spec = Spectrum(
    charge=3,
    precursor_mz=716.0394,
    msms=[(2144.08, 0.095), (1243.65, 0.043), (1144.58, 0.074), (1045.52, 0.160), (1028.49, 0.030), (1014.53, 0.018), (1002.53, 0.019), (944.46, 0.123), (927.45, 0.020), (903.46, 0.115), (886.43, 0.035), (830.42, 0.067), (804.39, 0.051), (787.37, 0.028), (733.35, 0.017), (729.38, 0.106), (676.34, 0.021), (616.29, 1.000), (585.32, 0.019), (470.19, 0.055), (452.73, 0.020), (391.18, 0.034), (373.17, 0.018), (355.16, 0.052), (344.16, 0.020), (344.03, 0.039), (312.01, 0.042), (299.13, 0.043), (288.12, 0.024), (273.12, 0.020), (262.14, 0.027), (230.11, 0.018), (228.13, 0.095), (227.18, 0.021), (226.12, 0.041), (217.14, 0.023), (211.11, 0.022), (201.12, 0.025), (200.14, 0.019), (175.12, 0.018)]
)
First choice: INSAAFEAVVVTNTIPQEDK
Probability correct: 99%
Modified residues: none
Formula: C94H152N24O33
Mass error: +0.5 ppm
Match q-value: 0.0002
Residues the ladder does not order: I1-N2, S3-E7, P16-Q17, D19-K20
Annotated peaks:
- y5+, 616.29
- y9+, 1045.52
- y8+, 944.46
- b9+, 903.46
- y6+, 729.38
- b2+, 228.13
- y10+, 1144.58
- y7+, 830.42
- internal PQED, 470.19
- internal PQE, 355.16
- b8+, 804.39
- y11+, 1243.65
- internal PQ, 226.12
- b9-NH3+, 886.43
- y3+, 391.18
- y9-NH3+, 1028.49
- b8-NH3+, 787.37
- y2+, 262.14
- internal VT, 201.12
- b2-NH3+, 211.11
- y8-NH3+, 927.45
- internal NSAA, 344.16
- internal NSA, 273.12
- a2+, 200.14
- b10+, 1002.53
- internal SAA, 230.11
- y3-H2O+, 373.17
- b7+, 733.35

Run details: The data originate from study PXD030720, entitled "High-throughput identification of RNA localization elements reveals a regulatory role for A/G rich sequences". The sample was sourced from Mus musculus. The sample: material: RNA pull-down eluate from differentiated neuronal cell lysate; extract: desthiobiotinylated RNA affinity purification. Enzyme used for proteolysis: trypsin. For these measurements the instrument was Q Exactive HF. These are deconvoluted peaks, so an ion of higher charge, the precursor included, can appear at its 1+ m/z.